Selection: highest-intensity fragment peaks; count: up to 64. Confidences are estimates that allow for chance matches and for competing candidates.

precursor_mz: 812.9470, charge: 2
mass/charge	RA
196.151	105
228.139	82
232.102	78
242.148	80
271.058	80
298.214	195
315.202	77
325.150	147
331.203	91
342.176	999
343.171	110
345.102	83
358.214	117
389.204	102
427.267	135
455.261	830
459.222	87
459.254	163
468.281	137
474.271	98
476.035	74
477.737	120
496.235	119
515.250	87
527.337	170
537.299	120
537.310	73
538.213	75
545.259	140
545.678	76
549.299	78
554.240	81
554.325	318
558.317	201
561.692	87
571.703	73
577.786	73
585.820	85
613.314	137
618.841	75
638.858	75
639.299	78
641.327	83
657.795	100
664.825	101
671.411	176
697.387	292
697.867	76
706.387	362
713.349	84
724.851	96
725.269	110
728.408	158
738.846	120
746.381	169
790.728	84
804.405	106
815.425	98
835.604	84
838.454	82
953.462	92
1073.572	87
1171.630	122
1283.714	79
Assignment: NVQIVGDDLLVTNPK
Certainty: almost certain, 99%
Elemental formula: C71H121N19O24 | Calculated mass: 1623.8832 Da | Intensity explained: 47% | Bonds covered: 8 of 14 | Observed mass: 1623.879 Da | Termini: one end was not made by the enzyme | Residues whose order the peaks leave open: N1-V2, G6-L9, N13-K15
Peak labels: 358.214 y3 +NPK | 459.254 y4 +T | 558.317 y5 +V | 671.411 y6 +L | 585.820 y11^2 | 1283.714 y12 +I | 706.387 y13^2 +Q | 342.176 b3 +NVQ | 455.261 b4 +I | 554.325 b5 +V | 697.387 y13-H2O^2 | 697.867 y13-NH3^2 | 325.150 b3-NH3 | 537.299 b5-NH3 | 427.267 a4 | 242.148 internal QI

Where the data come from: Acquired on timsTOF Pro.